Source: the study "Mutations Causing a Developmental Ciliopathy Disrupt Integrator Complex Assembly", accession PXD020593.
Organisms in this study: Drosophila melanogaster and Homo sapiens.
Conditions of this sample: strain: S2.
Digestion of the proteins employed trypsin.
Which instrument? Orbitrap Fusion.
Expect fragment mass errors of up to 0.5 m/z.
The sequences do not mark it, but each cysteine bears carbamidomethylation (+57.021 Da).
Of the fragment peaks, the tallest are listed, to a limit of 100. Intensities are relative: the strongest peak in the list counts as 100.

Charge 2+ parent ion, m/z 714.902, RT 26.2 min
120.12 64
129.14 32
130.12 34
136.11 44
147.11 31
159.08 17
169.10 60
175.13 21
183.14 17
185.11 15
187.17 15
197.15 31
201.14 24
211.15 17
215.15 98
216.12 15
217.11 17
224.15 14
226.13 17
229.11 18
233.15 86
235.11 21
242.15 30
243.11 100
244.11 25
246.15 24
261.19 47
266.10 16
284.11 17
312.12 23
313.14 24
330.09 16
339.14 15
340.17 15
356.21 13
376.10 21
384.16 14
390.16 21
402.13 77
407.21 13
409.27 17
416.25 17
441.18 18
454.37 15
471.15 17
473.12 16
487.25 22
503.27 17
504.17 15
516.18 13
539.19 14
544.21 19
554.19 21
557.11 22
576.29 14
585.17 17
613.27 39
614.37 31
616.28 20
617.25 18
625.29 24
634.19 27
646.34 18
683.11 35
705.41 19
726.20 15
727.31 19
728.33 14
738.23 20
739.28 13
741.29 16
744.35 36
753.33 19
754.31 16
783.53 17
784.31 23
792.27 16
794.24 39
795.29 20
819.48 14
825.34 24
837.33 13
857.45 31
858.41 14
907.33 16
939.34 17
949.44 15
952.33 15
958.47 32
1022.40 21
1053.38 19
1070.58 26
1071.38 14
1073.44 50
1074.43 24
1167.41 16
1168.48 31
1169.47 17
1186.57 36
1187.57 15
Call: LEIDTLQEAGIVK
Certainty: 0.99
Other contenders: n/a
Modified residues: none
Share of listed intensity explained: 28%
Residues whose order the peaks leave open: L1-E2, G10-I11
What each peak is: 243.11 = b2+, 215.15 = a2+, 1073.44 = y10+, 1186.57 = y11+, 744.35 = y7+, 958.47 = y9+, 129.14 = y1-H2O+, 147.11 = y1+, 857.45 = y8+, 246.15 = y2+, 1074.43 = y10+ iso1, 487.25 = y5+, 554.19 = b5-H2O+, 616.28 = y6+, 544.21 = a5+, 727.31 = y7-NH3+, 229.11 = y2-NH3+, 416.25 = y4+, 471.15 = b4+, 1187.57 = y11+ iso1, 858.41 = y8+ iso1, 356.21 = b3+